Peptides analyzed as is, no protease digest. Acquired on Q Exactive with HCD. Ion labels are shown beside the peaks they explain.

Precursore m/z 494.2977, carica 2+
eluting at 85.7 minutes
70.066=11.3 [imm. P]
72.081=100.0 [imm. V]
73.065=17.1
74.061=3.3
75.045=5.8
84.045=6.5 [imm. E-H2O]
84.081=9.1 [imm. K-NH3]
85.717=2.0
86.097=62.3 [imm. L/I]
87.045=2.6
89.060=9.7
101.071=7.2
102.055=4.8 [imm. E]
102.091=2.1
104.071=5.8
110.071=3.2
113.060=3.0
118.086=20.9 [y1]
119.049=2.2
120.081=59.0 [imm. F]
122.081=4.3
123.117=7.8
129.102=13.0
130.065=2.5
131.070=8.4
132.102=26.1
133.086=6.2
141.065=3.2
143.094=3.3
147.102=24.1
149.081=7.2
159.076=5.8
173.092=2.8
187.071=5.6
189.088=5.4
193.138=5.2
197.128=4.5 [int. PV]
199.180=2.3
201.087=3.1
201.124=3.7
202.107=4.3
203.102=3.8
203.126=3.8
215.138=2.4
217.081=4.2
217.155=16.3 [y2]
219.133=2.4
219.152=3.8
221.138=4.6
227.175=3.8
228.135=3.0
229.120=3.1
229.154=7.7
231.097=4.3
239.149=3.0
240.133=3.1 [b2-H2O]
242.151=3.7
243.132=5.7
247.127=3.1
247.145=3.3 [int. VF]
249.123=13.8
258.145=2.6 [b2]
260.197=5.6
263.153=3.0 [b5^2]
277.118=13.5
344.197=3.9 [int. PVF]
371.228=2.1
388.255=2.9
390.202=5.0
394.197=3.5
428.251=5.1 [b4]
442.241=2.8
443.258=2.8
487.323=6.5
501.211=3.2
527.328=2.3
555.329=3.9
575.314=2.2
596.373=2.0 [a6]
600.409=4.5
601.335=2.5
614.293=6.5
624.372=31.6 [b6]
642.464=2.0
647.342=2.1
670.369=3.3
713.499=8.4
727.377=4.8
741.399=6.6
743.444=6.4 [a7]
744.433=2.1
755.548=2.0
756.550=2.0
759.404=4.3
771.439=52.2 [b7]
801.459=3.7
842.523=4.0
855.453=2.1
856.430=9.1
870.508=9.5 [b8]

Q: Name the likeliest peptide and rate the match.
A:
* KEGLPVFVV [99%]
Probably mixed in: GEVRIWDL, charge 2, m/z 494.27; its peaks: 132.102 (y1); 187.071 (b2); 247.127 (y2); 442.241 (b4); 555.329 (b5); 741.399 (b6); 801.459 (y6); 856.430 (b7)